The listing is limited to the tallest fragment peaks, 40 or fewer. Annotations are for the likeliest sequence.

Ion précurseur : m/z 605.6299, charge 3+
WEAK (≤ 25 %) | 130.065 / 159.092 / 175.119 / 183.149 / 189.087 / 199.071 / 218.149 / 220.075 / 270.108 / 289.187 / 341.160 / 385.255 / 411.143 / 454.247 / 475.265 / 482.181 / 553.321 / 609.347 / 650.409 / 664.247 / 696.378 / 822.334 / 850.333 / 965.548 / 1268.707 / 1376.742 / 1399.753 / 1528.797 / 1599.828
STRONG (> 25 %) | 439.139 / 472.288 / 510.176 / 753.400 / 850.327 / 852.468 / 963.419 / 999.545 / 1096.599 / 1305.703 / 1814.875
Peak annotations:
  175.119 y1 +R
  472.288 y4 +PSL
  609.347 y5 +H
  696.378 y6 +S
  753.400 y7 +G
  852.468 y8 +V
  965.548 y9 +I
  1305.703 y12 +PGW
  1376.742 y13 +A
  439.139 b4
  220.075 b4(2+)
  510.176 b5 +A
  664.247 b7 +PG
  850.333 b8 +W
  963.419 b9 +I
  411.143 a4
  482.181 a5
  822.334 a8
  1814.875 precursor
  341.160 internal PGW
  454.247 internal PGWI
  159.092 immonium W
Candidates:
* C[Pyro-carbamidomethyl]GTHAPGWIVGSHPSLR 0.70
* something unlisted 0.30
Neutral mass: 1813.868 Da

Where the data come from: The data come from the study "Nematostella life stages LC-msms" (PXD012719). Biological source: Nematostella vectensis. The sample was digested using trypsin. Instrument of acquisition: Q Exactive. The peak lists were processed by MaxQuant, which moves fragments of known charge to their 1+ m/z.